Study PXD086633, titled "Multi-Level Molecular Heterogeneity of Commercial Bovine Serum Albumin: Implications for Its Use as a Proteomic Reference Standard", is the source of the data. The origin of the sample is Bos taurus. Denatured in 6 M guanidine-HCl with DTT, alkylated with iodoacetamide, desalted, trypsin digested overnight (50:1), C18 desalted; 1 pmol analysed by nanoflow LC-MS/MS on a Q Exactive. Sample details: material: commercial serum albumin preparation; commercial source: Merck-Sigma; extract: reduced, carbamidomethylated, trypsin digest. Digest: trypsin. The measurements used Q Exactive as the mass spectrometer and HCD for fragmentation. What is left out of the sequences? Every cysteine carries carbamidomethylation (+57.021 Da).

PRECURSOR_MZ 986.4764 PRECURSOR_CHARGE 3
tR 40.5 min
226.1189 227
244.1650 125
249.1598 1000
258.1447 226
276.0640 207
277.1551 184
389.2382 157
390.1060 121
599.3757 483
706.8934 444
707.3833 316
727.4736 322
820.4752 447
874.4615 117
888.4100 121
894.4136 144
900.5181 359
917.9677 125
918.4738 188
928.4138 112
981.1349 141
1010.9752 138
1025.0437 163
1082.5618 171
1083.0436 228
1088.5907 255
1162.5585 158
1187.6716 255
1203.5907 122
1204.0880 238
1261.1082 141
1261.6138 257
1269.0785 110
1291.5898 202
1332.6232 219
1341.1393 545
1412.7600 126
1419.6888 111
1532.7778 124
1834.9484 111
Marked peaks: a2 249.1598; y22(2+) 1341.1393; y5 599.3757; y6 727.4736; y21(2+) M+1 1261.6138; y20(2+) M+1 1204.0880; y2-H2O 258.1447; b22-H2O(2+) 1332.6232; CD internal 276.0640; y10 1291.5898; y15(2+) M+1 918.4738; b2 277.1551; y18(2+) 1082.5618; y17(2+) 1025.0437; y9 1162.5585; y3 389.2382; y21(2+) 1261.1082; y15(2+) 917.9677; y12 1532.7778; y20(2+) 1203.5907; CDN internal 390.1060; y14(2+) 874.4615; y15 1834.9484; y11 1419.6888
Call: YICDNQDTISSKLKECCDKPLLEK
Chance of being right: 99%
Also possible: none
Molecular formula: C124H205N33O44S3
Monoisotopic mass: 2956.3980 Da
Precursor error: +3.2 ppm
Share of listed intensity explained: 62%
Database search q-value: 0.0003
Protein's organism: Bos taurus
Measured neutral mass: 2956.407 Da